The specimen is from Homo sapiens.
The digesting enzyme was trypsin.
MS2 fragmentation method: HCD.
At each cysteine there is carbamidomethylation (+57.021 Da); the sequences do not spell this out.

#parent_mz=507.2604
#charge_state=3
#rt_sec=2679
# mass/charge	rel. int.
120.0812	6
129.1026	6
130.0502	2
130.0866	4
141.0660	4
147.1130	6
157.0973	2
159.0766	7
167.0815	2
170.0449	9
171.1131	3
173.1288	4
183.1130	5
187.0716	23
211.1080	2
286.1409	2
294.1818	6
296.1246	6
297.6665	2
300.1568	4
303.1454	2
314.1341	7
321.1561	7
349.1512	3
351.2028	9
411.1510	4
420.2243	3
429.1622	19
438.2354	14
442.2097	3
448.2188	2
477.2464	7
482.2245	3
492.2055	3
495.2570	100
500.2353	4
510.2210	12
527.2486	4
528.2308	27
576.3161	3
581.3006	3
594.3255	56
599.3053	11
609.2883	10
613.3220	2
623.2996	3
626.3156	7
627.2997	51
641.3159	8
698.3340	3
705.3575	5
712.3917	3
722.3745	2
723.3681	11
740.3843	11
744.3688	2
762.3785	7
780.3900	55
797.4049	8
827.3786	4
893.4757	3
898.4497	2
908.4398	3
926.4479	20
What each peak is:
147.1130	y1 +K
294.1818	y2 +F
351.2028	y3 +G
438.2354	y4 +S
495.2570	y5 +G
594.3255	y6 +V
297.6665	y6²⁺
723.3681	y7 +E
780.3900	y8 +G
893.4757	y9 +L
528.2308	b5
627.2997	b6 +V
740.3843	b7 +L
797.4049	b8 +G
926.4479	b9 +E
129.1026	y1-H2O
130.0866	y1-NH3
420.2243	y4-H2O
211.1080	y4-NH3²⁺
477.2464	y5-H2O
576.3161	y6-H2O
705.3575	y7-H2O
762.3785	y8-H2O
510.2210	b5-H2O
609.2883	b6-H2O
722.3745	b7-H2O
908.4398	b9-H2O
500.2353	a5
599.3053	a6
712.3917	a7
898.4497	a9
157.0973	internal VG
159.0766	internal GE-CO
171.1131	internal LG
187.0716	internal GE
286.1409	internal GEV
296.1246	internal PSE-H2O
300.1568	internal LGE
314.1341	internal PSE
349.1512	internal GSGF
429.1622	internal PSEN(+0.98)
641.3159	internal PSEN(+0.98)VL
120.0812	imm. F
Proposed peptide: VPSEN(+0.98)VLGEVGSGFK - almost certain, 99%
PTMs: deamidation on N5 | Elemental formula: C67H106N16O24 | Theoretical neutral mass: 1518.7566 Da | Mass error: +1.8 ppm | Share of listed intensity explained: 88% | Bond coverage: 10 of 14 | Order not shown by the fragments: V1-N5